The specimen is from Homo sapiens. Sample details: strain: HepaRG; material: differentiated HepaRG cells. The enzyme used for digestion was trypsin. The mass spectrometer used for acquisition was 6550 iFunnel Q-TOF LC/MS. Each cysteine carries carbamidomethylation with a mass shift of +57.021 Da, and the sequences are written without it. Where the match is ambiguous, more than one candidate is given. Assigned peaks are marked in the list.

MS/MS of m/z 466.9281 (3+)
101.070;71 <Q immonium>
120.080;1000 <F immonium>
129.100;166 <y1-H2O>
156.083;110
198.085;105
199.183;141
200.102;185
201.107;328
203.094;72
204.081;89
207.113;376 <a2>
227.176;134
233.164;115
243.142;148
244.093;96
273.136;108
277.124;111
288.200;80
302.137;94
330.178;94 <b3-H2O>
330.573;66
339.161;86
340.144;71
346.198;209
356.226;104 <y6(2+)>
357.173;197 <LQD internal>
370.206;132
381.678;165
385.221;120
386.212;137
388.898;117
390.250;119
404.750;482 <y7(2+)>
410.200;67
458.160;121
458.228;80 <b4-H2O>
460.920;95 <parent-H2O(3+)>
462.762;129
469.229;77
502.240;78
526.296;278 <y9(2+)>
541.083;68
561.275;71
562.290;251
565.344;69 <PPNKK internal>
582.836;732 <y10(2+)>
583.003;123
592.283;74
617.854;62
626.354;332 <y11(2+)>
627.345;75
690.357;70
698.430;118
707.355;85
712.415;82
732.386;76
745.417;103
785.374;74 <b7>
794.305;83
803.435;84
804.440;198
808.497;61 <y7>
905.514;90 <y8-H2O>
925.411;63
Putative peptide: FSLQDPPNKKPK
Reliability: 0.99
Alternatives: n/a
Formula: C64H103N17O18
Theoretical neutral mass: 1397.7667 Da
Intensity explained: 45%
From protein: UDP-glucose 6-dehydrogenase (UGDH, O60701)
Taxon: Homo sapiens